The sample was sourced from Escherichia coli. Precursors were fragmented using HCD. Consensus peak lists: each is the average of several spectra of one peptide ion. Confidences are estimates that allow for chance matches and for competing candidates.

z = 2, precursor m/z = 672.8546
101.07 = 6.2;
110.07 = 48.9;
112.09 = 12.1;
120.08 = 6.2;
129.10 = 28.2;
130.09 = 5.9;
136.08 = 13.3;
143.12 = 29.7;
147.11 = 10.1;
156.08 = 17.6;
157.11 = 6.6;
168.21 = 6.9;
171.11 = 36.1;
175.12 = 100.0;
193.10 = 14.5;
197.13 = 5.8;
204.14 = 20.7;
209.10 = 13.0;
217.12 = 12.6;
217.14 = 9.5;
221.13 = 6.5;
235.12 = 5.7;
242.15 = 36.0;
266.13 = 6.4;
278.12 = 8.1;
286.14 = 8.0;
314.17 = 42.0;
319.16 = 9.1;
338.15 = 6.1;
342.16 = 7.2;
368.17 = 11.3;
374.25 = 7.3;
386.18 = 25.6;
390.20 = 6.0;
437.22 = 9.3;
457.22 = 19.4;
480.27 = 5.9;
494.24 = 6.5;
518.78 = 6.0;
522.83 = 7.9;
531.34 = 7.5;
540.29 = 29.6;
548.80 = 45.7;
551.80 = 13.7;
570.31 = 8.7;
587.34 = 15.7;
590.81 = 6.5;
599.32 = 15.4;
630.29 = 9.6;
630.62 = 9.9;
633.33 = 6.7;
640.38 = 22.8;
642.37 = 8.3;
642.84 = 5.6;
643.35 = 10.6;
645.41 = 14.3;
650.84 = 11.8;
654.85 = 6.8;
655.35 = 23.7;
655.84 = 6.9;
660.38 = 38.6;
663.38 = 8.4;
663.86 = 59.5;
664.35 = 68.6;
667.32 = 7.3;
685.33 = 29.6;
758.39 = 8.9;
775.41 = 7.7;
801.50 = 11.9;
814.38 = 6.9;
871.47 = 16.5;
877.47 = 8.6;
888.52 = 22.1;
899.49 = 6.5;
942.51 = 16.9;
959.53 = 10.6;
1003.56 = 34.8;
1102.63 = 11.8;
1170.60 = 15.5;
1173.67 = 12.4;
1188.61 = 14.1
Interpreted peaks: 175.12 [y1], 531.34 [y4], 660.38 [y5], 775.41 [y6], 959.53 [y8], 480.27 [y8++], 548.80 [y9++], 599.32 [y10++], 386.18 [b3], 457.22 [b4], 570.31 [b5], 685.33 [b6], 814.38 [b7], 1170.60 [b10], 157.11 [y1-H2O], 642.37 [y5-H2O], 643.35 [y5-NH3], 758.39 [y6-NH3], 871.47 [y7-NH3], 942.51 [y8-NH3], 540.29 [y9-NH3++], 590.81 [y10-NH3++], 368.17 [b3-H2O], 667.32 [b6-H2O], 221.13 [a2], 663.86 [parent-H2O++], 664.35 [parent-NH3++], 209.10 [internal HA], 437.22 [internal HALD], 110.07 [immonium H], 112.09 [immonium R-NH3], 120.08 [immonium F]
Likeliest peptide: FTHALDELSRR, probability 99%
PTMs: none
Monoisotopic mass: 1343.6946 Da
Matched intensity: 51%
Bond coverage: 8 of 10
Residues whose order the peaks leave open: L8-R10